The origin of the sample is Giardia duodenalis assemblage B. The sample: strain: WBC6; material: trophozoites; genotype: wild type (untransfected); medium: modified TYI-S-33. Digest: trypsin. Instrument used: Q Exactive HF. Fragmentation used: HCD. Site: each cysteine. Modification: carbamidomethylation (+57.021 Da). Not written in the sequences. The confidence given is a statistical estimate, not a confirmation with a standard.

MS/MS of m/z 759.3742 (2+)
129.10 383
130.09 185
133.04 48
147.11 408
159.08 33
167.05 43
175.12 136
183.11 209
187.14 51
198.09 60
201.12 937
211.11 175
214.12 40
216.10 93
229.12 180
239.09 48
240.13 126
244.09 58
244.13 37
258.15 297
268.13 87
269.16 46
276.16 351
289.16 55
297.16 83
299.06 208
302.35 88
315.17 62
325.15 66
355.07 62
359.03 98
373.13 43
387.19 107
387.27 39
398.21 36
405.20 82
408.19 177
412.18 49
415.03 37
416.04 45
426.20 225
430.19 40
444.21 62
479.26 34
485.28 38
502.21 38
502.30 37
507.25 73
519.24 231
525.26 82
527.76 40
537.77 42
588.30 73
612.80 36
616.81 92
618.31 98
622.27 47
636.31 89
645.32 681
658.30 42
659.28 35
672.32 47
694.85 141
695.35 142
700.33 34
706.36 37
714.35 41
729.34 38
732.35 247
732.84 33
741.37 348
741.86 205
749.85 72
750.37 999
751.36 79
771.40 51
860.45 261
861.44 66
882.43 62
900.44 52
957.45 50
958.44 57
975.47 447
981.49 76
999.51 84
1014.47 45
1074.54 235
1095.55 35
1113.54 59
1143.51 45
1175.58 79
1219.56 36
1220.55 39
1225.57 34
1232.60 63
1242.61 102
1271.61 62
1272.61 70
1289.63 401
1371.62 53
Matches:
1) EVGGTVDKNVNEEK - 0.99
Formula: C62H104N18O26
Precursor error: -2.0 ppm
Share of listed intensity explained: 74%
Cleavages seen: 13 of 13
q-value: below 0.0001
Peak identities: precursor-H2O^2 750.37 | a2 201.12 | y12^2 645.32 | y8 975.47 | y1 147.11 | y12 1289.63 | y1-H2O 129.10 | y2 276.16 | a3 258.15 | y7 860.45 | y6 732.35 | y9 1074.54 | y4 519.24 | b5-H2O 426.20 | y1-NH3 130.09 | b2 229.12 | b2-H2O 211.11 | y13^2 M+1 695.35 | y13^2 694.85 | y3-H2O 387.19 | b12 1242.61 | y5 618.31 | internal GGT 216.10 | y11^2 616.81 | y12-H2O^2 636.31 | b3-H2O 268.13 | b10 999.51 | y3 405.20 | b6-H2O 525.26 | y10 1175.58 | b10-H2O 981.49 | y10^2 588.30 | y12-NH3 1272.61 | b4-H2O 325.15 | y11 1232.60 | y12-H2O 1271.61 | b5 444.21 | internal VGGT 315.17 | b9-H2O 882.43 | internal GGT-H2O 198.09 | b11 1113.54 | internal NE 244.09 | y8-NH3 958.44 | b13 1371.62 | b9 900.44 | internal NEE 373.13 | b7 658.30 | y9^2 537.77 | y6-H2O 714.35 | internal NV 214.12 | y4-NH3 502.21 | internal DK 244.13 | b12-H2O^2 612.80 | b11-H2O 1095.55 | b12-NH3 1225.57 | internal GT 159.08